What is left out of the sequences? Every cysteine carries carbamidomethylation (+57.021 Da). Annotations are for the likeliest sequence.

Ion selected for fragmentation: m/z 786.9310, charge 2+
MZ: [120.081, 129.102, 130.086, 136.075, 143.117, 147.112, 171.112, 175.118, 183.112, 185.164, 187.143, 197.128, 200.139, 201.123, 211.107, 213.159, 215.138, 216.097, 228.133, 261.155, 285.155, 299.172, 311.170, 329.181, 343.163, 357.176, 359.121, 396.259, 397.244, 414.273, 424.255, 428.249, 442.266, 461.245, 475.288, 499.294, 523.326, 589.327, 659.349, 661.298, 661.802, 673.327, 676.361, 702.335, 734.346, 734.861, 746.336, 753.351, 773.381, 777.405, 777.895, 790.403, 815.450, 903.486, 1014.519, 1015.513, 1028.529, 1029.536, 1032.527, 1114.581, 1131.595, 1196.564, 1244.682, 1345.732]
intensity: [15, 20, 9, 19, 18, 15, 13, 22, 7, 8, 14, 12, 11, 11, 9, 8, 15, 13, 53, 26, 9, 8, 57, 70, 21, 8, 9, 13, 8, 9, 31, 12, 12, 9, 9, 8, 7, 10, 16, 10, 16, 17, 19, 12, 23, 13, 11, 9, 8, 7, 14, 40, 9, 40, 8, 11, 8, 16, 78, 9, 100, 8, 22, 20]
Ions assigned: y(1) +K (147.11), y(2) +N (261.16), y(4) +TI (475.29), y(5) +N (589.33), y(6) +S (676.36), y(7) +N (790.40), y(8) +L (903.49), y(9) +E (1032.53), y(10) +V (1131.60), y(11) +I (1244.68), y(12) +T (1345.73), b(2) +LN (228.13), b(3) +T (329.18), b(4) +I (442.27), y(1)-H2O (129.10), y(1)-NH3 (130.09), y(7)-NH3 (773.38), y(9)-H2O (1014.52), b(2)-NH3 (211.11), b(3)-H2O (311.17), b(4)-H2O (424.26), b(5)-H2O (523.33), a(2) (200.14), a(4) (414.27), int IV-CO (185.16), int TI-CO (187.14), int TI-H2O (197.13), int IV (213.16), int TI (215.14), int NT (216.10), int ELN (357.18), int NTIV (428.25)
Sequence: LNTIVELNSNTINK (prob. 0.99)
Mods: none | Elemental formula: C67H117N19O24 | Calculated monoisotopic mass: 1571.8519 Da | Mass error: -2.8 ppm | Share of listed intensity explained: 66% | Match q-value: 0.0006

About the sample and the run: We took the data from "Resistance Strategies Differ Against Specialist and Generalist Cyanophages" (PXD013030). Conditions of this sample: organism: Synechococcus; treatment: cyanophage infection. Protease: trypsin. Spectra were recorded on Q Exactive using HCD fragmentation.